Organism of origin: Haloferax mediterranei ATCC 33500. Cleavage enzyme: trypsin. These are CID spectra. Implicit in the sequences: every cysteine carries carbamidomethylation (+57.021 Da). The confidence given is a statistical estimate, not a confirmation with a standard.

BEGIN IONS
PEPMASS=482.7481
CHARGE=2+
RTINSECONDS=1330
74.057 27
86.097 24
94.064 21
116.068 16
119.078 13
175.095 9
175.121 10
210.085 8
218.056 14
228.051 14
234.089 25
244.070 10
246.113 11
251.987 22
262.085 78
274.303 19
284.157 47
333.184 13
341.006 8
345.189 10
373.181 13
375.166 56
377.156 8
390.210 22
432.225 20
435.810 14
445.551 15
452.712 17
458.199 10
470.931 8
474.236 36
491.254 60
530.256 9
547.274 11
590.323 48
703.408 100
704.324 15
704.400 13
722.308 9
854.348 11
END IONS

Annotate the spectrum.
y1 at 175.121 | y3 at 333.184 | y4 at 390.210 | y5 at 491.254 | y6 at 590.323 | y7 at 703.408 | y8(2+) at 432.225 | b2 at 262.085 | b3 at 375.166 | b4 at 474.236 | y4-NH3 at 373.181 | b2-H2O at 244.070 | a2 at 234.089 | imm. L/I at 86.097

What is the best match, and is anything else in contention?
TCLVTGASR
Confidence in the match: 0.99

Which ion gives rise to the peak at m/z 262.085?
m/z 262.085 is assigned as b2, that is, the first 2 residues (TC), charge 1+.

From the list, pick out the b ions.
b2, b3 and b4.